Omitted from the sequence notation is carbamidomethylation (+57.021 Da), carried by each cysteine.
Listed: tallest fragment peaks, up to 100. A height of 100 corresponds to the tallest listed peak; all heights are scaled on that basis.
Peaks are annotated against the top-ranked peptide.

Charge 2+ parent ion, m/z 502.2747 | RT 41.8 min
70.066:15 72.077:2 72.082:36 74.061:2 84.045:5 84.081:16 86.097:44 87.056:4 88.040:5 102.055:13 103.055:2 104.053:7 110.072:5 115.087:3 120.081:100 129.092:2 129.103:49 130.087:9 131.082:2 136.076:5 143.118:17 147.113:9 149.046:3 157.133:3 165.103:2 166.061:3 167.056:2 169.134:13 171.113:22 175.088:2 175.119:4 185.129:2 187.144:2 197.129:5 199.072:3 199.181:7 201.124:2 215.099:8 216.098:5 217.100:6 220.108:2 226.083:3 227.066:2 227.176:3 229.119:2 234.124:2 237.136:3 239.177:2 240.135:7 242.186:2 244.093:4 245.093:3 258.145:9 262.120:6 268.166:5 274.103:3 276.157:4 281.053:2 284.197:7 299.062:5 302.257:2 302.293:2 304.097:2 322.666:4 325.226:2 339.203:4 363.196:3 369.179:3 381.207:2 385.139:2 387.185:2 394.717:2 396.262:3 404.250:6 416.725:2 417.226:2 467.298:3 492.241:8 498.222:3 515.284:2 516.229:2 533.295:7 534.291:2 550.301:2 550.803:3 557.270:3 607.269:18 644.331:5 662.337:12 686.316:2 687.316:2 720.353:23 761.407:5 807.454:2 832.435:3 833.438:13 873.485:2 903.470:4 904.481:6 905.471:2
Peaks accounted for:
175.119  y1
363.196  y3
492.241  y4
607.269  y5
720.353  y6
833.438  y7
417.226  y7(2+)
904.481  y8
171.113  b2
284.197  b3
143.118  a2
72.082  imm. V
74.061  imm. T
84.045  imm. E-18
86.097  imm. L/I
88.040  imm. D
102.055  imm. E
Top candidate: VAILDESTR - 0.99
Chemical formula: C42H74N12O16; Monoisotopic mass: 1002.5346 Da; Error: +0.3 ppm; Protein: Pyruvate dehydrogenase (PDH, D8LEK3); Protein positions: 736-744; Observed mass: 1002.535 Da
Probably co-isolated: FNEDGTLKPVAAVEEKEK/4 at m/z 501.76, with y1 147.113, b2 262.120, y2 276.157, y3 404.250, y4 533.295, y5 662.337, y6 761.407

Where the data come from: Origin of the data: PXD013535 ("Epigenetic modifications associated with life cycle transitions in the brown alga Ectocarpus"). Sampled organism(s): Ectocarpus siliculosus. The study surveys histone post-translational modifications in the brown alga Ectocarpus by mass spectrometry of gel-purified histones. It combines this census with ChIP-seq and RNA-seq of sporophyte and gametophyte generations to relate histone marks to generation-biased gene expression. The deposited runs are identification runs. Sample conditions: strain: Ec32; material: histones from isolated nuclei; extract: acid-extracted histones, SDS-PAGE gel band, protease digest. Protease used: trypsin. Precursors were fragmented using HCD; instrument: Q Exactive HF-X.